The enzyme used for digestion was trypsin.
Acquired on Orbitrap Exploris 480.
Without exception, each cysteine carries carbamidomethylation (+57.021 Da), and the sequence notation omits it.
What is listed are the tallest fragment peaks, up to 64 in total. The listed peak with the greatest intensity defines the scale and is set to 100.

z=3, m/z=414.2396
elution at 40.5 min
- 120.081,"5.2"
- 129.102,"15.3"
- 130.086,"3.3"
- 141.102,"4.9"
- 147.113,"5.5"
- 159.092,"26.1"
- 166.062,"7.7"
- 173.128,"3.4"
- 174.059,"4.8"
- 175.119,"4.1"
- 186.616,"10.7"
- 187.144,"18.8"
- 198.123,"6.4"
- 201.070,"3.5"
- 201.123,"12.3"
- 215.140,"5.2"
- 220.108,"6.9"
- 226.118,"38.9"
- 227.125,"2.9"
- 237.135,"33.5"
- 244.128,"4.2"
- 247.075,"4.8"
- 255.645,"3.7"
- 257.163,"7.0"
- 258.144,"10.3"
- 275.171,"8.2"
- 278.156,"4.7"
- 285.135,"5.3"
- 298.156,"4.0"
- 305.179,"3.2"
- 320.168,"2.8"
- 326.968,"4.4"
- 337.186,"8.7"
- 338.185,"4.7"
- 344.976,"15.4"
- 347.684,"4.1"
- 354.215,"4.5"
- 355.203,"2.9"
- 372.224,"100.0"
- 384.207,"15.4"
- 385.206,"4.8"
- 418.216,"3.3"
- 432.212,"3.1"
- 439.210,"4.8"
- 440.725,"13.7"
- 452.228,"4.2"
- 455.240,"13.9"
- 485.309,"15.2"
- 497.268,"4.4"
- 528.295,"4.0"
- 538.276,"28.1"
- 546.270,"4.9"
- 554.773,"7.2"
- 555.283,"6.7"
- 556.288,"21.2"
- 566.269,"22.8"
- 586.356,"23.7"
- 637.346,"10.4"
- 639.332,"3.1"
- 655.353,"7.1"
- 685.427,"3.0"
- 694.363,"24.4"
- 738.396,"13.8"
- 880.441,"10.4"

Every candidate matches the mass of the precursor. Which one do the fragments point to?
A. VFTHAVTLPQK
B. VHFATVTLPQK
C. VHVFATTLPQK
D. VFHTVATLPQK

The answer is B.

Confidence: confident
Peak labels:
- 120.081: imm(F)
- 129.102: y1-H2O+
- 130.086: y1-NH3+
- 147.113: y1+
- 173.128: TV-CO internal
- 186.616: y3++
- 187.144: TL-CO internal
- 198.123: PQ-CO internal
- 201.123: TV internal
- 215.140: TL internal
- 226.118: PQ internal
- 237.135: b2+
- 257.163: y2-H2O+
- 258.144: y2-NH3+
- 275.171: y2+
- 285.135: HF internal
- 354.215: y3-H2O+
- 372.224: y3+
- 384.207: b3+
- 455.240: b4+
- 485.309: y4+
- 528.295: a5+
- 538.276: b5-H2O+
- 556.288: b5+
- 586.356: y5+
- 637.346: b6-H2O+
- 655.353: b6+
- 685.427: y6+
- 738.396: b7-H2O+
Looks chimeric with: MDLWKNNYR (3+, m/z 413.87): y1+ 175.119, b2+ 247.075, y2+ 338.185, y3+ 452.228, y4+ 566.269, y5+ 694.363, y6+ 880.441